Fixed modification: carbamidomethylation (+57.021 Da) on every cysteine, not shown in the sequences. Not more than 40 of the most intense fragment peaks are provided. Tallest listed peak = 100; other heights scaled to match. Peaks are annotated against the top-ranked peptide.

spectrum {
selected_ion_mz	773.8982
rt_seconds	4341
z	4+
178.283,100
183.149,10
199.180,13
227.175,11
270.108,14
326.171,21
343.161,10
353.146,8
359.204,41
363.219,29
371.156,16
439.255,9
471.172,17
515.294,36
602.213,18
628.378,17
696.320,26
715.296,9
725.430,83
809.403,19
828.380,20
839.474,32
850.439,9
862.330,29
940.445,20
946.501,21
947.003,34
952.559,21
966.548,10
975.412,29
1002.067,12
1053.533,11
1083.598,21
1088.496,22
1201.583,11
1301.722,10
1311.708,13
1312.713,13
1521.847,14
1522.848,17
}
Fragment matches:
| m/z | ion |
|---|---|
| 359.204 | y3 |
| 515.294 | y5 |
| 628.378 | y6 |
| 725.430 | y7 |
| 363.219 | y7^2 |
| 839.474 | y8 |
| 952.559 | y9 |
| 1083.598 | y10 |
| 1311.708 | y12 |
| 1521.847 | y14 |
| 946.501 | y18^2 |
| 227.175 | b2 |
| 828.380 | b7 |
| 1088.496 | b9 |
| 1201.583 | b10 |
| 199.180 | a2 |
| 270.108 | PDG internal |
| 326.171 | LPD internal |
| 371.156 | PDGT internal |
| 439.255 | PIDI internal |
| 471.172 | PEED internal |
| 602.213 | PEEDM internal |
| 947.003 | y18^2 iso1 |
| 1312.713 | y12 iso1 |
| 1522.848 | y14 iso1 |
Candidate: ILPEEDMPYLPDGTPIDIMLNPLGVPSR (prob. 0.85)
PTMs: none; Molecular formula: C139H222N32O43S2; Calculated mass: 3091.5610 Da; Mass error: +0.9 ppm; Share of listed intensity explained: 64%

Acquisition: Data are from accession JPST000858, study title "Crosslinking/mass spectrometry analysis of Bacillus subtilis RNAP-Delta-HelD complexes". Sample details: organism: Bacillus subtilis; material: purified RNA polymerase complex; genotype: RNAP from helD and rpoE (delta) deletion strain; treatment: none (RNAP alone); extract: SEC-enriched crosslinked peptides; fraction: SEC fraction 5. The peptides result from digestion with trypsin. MS/MS acquired on Orbitrap Fusion Lumos.